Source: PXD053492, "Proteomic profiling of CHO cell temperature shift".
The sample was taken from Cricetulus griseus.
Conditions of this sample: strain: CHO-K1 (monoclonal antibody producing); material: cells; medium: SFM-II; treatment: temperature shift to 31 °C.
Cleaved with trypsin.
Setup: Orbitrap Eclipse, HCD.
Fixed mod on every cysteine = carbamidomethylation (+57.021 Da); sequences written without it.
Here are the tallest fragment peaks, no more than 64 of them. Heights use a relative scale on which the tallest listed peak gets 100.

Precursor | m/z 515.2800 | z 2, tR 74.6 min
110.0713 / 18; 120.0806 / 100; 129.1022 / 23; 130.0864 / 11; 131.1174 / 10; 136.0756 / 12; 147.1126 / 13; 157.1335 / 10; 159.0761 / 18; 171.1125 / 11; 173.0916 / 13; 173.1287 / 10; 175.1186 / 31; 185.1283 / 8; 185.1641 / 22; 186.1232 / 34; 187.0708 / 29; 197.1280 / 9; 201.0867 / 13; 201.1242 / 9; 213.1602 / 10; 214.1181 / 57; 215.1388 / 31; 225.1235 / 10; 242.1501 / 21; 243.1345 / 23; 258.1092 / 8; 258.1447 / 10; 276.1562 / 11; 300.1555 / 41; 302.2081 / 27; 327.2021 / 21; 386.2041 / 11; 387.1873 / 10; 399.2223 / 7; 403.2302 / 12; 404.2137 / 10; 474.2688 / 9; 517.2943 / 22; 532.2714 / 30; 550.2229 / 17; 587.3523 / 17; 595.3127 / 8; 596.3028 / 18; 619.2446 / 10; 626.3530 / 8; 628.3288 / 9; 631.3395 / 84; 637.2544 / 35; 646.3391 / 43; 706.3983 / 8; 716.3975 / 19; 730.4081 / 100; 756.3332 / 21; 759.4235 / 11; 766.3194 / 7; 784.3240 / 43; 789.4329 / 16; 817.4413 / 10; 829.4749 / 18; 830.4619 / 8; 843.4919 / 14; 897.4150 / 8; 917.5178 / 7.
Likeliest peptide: DAIVVELDR (very high)
Formula: C44H76N12O16
Error: -4.6 ppm
Matched intensity: 28%
Bond coverage: 6 of 8
Observed mass: 1028.545 Da
Order taken from the database: D1-A2, L7-D8
Ion assignments:
159.0761 → a2+
175.1186 → y1+
187.0708 → b2+
300.1555 → b3+
386.2041 → y3-NH3+
399.2223 → b4+
403.2302 → y3+
532.2714 → y4+
631.3395 → y5+
730.4081 → y6+
843.4919 → y7+
Another precursor seems to contribute: DRYDSFIELQEK [z=3] - y1+ 147.1126, y2+ 276.1562, y3+ 404.2137, y4+ 517.2943, b4+ 550.2229, b5+ 637.2544, y5+ 646.3391, y6+ 759.4235, b6+ 784.3240